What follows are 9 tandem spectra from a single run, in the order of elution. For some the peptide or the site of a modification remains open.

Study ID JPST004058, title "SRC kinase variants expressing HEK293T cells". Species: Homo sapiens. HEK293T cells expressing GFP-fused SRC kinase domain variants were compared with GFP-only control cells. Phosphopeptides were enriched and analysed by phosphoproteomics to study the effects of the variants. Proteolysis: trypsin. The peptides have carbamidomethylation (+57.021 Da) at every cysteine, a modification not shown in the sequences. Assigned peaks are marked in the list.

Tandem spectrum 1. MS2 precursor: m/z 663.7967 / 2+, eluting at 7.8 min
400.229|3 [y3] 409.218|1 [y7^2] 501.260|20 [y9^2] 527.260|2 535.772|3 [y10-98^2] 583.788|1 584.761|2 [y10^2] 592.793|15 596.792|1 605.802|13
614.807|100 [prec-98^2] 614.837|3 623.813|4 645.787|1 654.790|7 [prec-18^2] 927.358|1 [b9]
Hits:
1. GTS[Phospho]PSSSSRPQR: 0.85
2. another sequence or form: 0.15
Precursor error: +4.8 ppm
Matched intensity: 77%
Precursor neutral mass: 1325.579 Da

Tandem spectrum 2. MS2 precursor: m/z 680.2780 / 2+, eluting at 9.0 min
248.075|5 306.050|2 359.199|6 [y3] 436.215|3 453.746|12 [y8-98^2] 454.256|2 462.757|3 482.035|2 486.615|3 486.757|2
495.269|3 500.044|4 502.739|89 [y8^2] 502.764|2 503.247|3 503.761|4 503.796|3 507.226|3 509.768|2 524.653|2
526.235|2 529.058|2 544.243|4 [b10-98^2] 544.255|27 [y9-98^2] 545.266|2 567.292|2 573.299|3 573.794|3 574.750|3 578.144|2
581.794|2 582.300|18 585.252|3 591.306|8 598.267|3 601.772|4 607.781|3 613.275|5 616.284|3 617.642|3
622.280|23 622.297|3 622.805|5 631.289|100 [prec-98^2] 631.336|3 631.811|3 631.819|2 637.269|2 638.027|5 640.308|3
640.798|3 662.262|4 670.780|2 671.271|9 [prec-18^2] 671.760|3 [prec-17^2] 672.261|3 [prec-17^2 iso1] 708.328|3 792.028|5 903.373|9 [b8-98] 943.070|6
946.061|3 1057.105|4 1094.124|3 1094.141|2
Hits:
1. SST[Phospho]PPRQS[Phospho]PSR: 0.85
2. another sequence or form: 0.15
Precursor error: +2.5 ppm
Matched intensity: 56%
Precursor neutral mass: 1358.541 Da

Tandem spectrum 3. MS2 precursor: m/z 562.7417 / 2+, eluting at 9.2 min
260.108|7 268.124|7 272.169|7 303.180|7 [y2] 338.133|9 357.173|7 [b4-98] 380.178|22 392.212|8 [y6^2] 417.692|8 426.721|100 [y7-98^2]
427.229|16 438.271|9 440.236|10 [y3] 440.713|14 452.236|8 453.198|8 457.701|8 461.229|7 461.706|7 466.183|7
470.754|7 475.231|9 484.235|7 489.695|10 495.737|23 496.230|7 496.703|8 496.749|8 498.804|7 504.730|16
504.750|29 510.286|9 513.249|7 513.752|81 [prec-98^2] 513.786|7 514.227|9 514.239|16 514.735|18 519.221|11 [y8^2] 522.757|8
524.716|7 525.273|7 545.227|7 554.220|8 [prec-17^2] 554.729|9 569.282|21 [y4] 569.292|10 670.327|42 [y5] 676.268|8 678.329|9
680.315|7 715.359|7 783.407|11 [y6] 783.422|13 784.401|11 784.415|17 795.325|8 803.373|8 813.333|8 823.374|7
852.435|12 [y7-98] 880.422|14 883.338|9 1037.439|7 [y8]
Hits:
1. SSS[Phospho]LTEHQR: 0.95
Precursor error: +2.6 ppm
Matched intensity: 39%
Precursor neutral mass: 1123.469 Da

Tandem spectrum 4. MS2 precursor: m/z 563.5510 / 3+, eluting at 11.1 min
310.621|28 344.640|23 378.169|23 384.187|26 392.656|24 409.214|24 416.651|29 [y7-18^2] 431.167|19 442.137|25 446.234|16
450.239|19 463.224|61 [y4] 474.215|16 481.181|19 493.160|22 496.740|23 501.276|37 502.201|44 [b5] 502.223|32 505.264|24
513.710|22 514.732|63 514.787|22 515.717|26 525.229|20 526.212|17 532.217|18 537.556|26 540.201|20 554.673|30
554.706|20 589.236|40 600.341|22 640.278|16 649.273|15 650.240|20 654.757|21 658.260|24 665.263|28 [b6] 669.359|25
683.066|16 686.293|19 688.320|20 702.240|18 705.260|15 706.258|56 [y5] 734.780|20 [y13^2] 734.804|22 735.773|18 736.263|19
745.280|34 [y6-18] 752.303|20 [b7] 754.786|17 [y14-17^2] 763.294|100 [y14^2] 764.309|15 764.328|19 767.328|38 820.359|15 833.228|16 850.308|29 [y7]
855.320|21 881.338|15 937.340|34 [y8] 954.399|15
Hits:
1. YGGSHYSSSGY[Phospho]SNSR: 0.98
Precursor error: +2.8 ppm
Matched intensity: 29%
Precursor neutral mass: 1687.631 Da

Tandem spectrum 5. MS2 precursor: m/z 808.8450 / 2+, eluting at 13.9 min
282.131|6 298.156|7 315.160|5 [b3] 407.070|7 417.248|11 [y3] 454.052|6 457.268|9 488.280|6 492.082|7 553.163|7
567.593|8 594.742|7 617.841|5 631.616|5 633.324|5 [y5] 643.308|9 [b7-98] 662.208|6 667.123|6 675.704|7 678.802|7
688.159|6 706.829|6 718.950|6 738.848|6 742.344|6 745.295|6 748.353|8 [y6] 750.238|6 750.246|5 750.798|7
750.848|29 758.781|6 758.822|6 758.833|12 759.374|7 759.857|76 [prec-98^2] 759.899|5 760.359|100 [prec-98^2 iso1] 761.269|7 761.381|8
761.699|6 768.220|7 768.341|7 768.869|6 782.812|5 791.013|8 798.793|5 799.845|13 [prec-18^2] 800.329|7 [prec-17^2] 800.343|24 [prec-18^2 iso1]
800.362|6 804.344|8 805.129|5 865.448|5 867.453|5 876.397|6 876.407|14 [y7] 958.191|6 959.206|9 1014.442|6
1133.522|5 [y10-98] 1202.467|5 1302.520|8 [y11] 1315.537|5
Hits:
1. KADATSS[Phospho]QDSELER: 0.60
2. KADATS[Phospho]SQDSELER: 0.20
3. KADAT[Phospho]SSQDSELER: 0.10
These differ only in where the modification sits.
Precursor neutral mass: 1615.675 Da

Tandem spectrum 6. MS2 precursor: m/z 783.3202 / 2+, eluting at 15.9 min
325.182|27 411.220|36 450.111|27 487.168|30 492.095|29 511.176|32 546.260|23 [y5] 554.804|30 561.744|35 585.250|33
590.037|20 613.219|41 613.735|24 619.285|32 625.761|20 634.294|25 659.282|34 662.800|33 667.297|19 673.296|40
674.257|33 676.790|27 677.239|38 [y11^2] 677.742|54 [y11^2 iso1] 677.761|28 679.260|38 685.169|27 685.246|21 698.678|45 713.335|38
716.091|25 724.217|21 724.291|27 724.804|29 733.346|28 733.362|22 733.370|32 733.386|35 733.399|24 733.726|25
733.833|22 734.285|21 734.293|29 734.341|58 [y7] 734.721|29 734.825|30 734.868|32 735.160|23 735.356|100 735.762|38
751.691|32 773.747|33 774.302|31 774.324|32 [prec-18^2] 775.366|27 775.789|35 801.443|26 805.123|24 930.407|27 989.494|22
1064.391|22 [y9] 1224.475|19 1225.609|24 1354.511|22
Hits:
1. VIECS[Phospho]YTSADGQR: 0.65
2. VIECSY[Phospho]TSADGQR: 0.25
These differ only in where the modification sits.
Precursor neutral mass: 1564.626 Da

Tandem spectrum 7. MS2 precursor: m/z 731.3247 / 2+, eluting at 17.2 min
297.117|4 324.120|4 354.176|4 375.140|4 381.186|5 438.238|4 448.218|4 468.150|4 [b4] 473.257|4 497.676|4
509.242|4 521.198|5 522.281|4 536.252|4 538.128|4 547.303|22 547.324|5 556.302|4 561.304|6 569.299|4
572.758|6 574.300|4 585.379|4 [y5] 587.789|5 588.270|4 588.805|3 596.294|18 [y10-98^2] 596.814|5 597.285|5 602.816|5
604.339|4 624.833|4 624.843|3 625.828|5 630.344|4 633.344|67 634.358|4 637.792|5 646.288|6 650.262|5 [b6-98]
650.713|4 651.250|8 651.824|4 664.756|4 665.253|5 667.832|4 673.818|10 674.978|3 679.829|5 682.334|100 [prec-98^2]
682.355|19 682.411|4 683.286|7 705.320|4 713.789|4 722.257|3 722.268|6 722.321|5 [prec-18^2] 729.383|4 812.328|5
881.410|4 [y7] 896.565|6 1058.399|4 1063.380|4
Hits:
1. TAS[Phospho]QLS[Phospho]ENKPVK: 0.80
2. T[Phospho]ASQLS[Phospho]ENKPVK: 0.10
These differ only in where the modification sits.
Precursor neutral mass: 1460.635 Da

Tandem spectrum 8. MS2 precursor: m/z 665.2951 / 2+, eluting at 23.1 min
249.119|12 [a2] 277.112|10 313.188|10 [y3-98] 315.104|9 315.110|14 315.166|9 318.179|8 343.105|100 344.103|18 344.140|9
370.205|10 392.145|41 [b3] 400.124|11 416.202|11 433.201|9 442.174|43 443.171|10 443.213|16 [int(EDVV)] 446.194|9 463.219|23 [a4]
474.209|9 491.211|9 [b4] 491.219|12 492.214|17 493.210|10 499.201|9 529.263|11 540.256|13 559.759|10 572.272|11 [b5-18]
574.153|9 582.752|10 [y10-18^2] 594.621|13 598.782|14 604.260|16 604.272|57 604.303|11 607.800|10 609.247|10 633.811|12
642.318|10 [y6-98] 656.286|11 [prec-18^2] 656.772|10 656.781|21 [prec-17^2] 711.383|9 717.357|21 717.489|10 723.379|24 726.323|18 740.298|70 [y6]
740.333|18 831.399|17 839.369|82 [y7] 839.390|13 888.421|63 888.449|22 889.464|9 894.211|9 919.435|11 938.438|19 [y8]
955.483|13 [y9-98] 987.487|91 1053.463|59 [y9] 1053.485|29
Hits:
1. FEDVVNQSS[Phospho]PK: 0.90
2. FEDVVNQS[Phospho]SPK: 0.10
These differ only in where the modification sits.
Precursor error: +8.0 ppm
Matched intensity: 32%
Precursor neutral mass: 1328.576 Da

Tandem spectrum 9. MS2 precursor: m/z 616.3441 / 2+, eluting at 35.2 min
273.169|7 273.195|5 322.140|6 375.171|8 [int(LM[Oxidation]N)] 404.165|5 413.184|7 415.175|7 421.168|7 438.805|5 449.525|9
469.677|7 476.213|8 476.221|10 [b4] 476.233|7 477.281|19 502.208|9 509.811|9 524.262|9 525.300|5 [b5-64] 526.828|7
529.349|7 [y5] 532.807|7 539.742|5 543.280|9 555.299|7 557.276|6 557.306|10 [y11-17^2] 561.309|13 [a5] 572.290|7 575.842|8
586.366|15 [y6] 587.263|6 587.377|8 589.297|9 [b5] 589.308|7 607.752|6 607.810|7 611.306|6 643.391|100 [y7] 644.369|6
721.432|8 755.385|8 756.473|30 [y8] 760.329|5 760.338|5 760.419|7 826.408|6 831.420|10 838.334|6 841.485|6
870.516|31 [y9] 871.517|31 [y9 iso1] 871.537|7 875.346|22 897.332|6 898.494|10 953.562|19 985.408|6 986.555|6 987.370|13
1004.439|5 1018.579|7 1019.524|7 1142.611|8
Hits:
1. TLM[Oxidation]NLGGLAVAR: 0.90
Precursor error: -1.5 ppm
Matched intensity: 40%
Precursor neutral mass: 1230.674 Da